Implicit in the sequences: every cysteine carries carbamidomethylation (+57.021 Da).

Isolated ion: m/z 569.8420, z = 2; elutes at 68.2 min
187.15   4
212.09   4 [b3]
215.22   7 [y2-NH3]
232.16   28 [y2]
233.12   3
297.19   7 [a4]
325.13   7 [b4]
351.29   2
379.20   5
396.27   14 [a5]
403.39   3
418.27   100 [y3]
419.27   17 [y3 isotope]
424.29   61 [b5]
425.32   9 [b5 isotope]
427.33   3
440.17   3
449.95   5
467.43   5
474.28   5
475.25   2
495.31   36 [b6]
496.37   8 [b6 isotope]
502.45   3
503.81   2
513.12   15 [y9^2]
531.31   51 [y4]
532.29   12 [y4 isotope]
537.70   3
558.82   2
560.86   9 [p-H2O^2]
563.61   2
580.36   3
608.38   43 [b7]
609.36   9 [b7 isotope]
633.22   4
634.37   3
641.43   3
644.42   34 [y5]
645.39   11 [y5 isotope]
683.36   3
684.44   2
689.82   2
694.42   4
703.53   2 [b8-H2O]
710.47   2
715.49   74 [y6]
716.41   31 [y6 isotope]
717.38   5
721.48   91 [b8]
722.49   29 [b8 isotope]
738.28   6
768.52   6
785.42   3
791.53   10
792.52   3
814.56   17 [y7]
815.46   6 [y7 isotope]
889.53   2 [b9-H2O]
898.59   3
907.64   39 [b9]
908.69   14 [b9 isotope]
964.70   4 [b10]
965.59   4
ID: GGPLVAILWGR
Confidence: confident
Alternatives: n/a
Molecular formula: C54H87N15O12 | Precursor mass error: +3.1 ppm | Share of listed intensity explained: 87% | Bonds covered: 9 of 10 | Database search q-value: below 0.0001 | Taxon: Cutibacterium granulosum | Measured neutral mass: 1137.669 Da | Order not shown by the fragments: none

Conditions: organism=Cutibacterium granulosum DSM 20700. Proteolytic enzyme: trypsin. MS2 spectra: CID, acquired on Orbitrap Fusion Lumos. The fragment scans are low resolution (about ±0.5 m/z).